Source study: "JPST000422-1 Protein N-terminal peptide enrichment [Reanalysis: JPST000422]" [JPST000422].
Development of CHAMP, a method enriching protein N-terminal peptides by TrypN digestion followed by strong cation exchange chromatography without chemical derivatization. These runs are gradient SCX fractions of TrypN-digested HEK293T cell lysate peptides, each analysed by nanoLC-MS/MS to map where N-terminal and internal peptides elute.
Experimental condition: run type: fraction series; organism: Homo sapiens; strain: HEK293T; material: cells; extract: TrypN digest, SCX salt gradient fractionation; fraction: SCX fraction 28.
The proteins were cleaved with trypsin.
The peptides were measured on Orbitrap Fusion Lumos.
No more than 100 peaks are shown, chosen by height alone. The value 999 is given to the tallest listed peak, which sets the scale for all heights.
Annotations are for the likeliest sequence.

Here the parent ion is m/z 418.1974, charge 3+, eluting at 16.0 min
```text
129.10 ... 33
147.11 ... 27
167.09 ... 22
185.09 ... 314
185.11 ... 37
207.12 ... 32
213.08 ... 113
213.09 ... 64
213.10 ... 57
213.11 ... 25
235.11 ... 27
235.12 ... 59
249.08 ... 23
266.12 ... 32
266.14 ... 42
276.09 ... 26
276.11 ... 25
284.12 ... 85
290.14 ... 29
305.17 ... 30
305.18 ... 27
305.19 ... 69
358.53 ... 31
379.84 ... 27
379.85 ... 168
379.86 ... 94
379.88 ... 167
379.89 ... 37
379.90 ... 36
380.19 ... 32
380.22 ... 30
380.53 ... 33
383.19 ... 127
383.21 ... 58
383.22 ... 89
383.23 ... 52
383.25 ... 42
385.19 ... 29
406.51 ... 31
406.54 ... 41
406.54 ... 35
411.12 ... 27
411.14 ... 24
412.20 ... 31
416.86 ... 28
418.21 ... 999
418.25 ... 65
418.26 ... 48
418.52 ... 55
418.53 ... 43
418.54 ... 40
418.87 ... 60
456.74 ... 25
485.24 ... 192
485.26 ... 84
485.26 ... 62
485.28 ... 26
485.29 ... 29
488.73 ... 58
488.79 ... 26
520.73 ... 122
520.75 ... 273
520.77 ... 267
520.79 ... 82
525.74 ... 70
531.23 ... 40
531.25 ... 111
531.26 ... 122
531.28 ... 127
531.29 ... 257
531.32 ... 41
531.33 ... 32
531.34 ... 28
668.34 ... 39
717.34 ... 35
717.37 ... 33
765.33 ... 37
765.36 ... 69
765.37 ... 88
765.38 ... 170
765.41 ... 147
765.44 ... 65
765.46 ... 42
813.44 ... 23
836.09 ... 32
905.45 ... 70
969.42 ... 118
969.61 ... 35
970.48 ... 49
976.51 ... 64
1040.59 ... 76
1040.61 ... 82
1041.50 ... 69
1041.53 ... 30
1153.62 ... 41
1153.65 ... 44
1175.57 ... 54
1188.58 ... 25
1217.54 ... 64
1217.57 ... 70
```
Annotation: 147.11: y1 +K, 305.18: y3 +TG, 531.28: y5 +PE, 266.14: y5++, 668.34: y6 +H, 765.38: y7 +P, 383.19: y7++, 969.42: y9 +GM[Oxidation], 485.24: y9++, 520.75: y10++ +A, 379.85: y11+++ +P, 213.09: b2 +DP, 284.12: b3 +A, 129.10: y1-H2O, 905.45: y9-CH4SO, 266.12: b3-H2O, 185.09: a2, 412.20: parent-H2O+++
Peptide call: DPAGM[Oxidation]PHPETGK (confidence 99%)
Monoisotopic mass: 1251.5554 Da
Mass error: +11.9 ppm
Measured neutral mass: 1251.570 Da